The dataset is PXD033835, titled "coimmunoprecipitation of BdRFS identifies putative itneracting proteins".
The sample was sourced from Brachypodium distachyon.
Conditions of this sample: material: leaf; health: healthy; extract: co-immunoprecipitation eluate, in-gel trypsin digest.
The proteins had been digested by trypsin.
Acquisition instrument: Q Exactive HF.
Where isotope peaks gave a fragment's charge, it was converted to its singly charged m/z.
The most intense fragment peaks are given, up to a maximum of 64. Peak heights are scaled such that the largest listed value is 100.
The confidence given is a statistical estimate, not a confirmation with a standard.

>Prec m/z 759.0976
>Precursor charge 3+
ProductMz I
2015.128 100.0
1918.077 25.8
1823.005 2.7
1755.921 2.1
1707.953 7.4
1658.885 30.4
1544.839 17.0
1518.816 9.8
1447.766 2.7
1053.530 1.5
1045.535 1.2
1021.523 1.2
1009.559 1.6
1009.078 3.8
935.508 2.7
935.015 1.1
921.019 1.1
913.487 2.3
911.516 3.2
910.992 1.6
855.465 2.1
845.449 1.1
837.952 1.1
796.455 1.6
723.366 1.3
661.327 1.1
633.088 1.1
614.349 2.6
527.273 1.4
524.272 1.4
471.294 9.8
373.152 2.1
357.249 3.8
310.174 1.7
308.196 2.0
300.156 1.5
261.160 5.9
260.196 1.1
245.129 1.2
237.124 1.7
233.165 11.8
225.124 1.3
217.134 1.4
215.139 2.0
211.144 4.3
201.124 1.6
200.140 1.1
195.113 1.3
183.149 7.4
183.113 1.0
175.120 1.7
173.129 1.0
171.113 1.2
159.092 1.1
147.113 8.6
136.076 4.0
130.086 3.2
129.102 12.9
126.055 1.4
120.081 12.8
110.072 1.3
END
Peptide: IFPPLSEGQQIIRPLDNPIK
Probability: 0.90
PTMs: none | Calculated mass: 2274.2736 Da | Mass error: -1.2 ppm | Matched intensity: 65% | Bonds covered: 8 of 19 | Protein: dihydroxy-acid dehydratase (LOC100829216, A0A0Q3FJF1) | Position in protein: 393-412 | Taxon: Brachypodium distachyon | Neutral mass: 2274.271 Da | Order taken from the database: I1-F2, P4-L5, S6-R13, P14-D16
Assignments: [(120.081, "imm. F"), (129.102, "y1-18"), (130.086, "y1-17"), (147.113, "y1"), (173.129, "internal LS-28"), (183.113, "internal LS-18"), (183.149, "internal PL-28"), (195.113, "internal PP"), (201.124, "internal LS"), (211.144, "internal PL"), (217.134, "internal FP-28"), (233.165, "a2"), (245.129, "internal FP"), (260.196, "y2"), (261.160, "b2"), (308.196, "internal PPL"), (357.249, "y3"), (471.294, "y4"), (524.272, "internal PPLSE"), (796.455, "y7"), (1707.953, "y15"), (1918.077, "y17"), (2015.128, "y18")]